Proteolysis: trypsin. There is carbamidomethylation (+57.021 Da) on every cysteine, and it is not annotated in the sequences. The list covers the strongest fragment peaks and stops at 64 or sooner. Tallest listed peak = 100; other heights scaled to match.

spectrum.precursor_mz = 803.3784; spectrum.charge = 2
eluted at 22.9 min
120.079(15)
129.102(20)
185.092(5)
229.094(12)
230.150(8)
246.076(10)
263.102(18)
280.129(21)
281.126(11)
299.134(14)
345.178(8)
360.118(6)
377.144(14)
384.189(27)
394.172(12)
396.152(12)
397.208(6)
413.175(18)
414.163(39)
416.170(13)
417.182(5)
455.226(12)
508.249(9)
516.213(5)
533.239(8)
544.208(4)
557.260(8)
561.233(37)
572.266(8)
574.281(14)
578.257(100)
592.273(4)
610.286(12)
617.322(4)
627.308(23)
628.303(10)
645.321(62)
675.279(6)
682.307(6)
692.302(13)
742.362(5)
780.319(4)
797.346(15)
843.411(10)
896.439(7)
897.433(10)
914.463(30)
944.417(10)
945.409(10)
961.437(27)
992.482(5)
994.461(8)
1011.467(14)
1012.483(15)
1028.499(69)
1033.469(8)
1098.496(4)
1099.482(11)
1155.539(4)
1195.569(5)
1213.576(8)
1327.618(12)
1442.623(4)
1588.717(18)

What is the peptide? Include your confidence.
  TKDTQAPTANPSNNF (0.98)

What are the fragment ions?
ion	m/z
immonium F	120.079
int PS	185.092
int NN	229.094
b2	230.150
y2-17	263.102
y2	280.129
int NPS-18	281.126
int NPS	299.134
b3	345.178
y3-17	377.144
int PTAN	384.189
y3	394.172
int NPSN	413.175
b5-17	557.260
y5-17	561.233
b5	574.281
y5	578.257
a6	617.322
b6-18	627.308
b6	645.321
y6-17	675.279
y6	692.302
b9-18	896.439
b9-17	897.433
b9	914.463
y9-17	944.417
y9	961.437
b10-17	1011.467
b10	1028.499
b12-17	1195.569

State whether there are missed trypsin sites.
1 (after K2).